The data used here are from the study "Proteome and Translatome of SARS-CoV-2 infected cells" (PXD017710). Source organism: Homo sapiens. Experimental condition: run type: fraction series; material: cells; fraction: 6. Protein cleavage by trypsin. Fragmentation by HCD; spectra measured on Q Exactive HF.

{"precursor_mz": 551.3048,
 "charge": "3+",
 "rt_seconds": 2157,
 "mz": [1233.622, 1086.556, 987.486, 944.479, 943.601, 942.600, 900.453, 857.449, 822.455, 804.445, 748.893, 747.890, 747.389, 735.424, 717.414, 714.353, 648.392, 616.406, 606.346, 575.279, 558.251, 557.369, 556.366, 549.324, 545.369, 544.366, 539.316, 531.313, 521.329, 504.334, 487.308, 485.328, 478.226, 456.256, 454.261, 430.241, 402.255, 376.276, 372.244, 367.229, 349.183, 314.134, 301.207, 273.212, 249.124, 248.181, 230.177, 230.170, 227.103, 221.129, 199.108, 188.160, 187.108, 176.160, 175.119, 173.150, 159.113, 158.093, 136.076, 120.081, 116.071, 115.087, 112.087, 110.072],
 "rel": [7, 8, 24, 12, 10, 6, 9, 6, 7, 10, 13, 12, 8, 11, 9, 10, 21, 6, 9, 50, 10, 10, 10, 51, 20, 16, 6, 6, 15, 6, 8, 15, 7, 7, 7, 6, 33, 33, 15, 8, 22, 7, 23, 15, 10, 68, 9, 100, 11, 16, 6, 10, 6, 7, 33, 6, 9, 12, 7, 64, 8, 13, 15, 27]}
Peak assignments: 175.119 y1 +R; 349.183 y3 +SS; 478.226 y4 +E; 575.279 y5 +P; 301.207 b1 +(tmt)-A; 402.255 b2 +T; 549.324 b3 +F; 648.392 b4 +V; 735.424 b5 +S; 822.455 b6 +S; 539.316 b8++ +VR; 158.093 y1-NH3; 558.251 y5-NH3; 714.353 y6-NH3; 900.453 y8-NH3; 987.486 y9-NH3; 1086.556 y10-NH3; 1233.622 y11-NH3; 531.313 b3-H2O; 717.414 b5-H2O; 804.445 b6-H2O; 273.212 a1; 521.329 a3; 159.113 VS-CO internal; 187.108 VS internal; 199.108 PE-CO internal; 221.129 TF-CO internal; 227.103 PE internal; 249.124 TF internal; 314.134 PES internal; 430.241 SSVR internal; 112.087 imm(R-NH3); 120.081 imm(F); 230.170 cleaved tag
Candidate: (tmt)-ATFVSSVRPESSR (99%)
Modifications: a TMT 6/10/11-plex tag on the N-terminus
Chemical formula: C68[13C]4H119N20[15N]O23
Share of listed intensity explained: 62%
Backbone bonds with an ion: 10 of 12
From protein: Taperin (TPRN, Q4KMQ1)
Protein's organism: Homo sapiens
Stretches of unproven order: V7-R8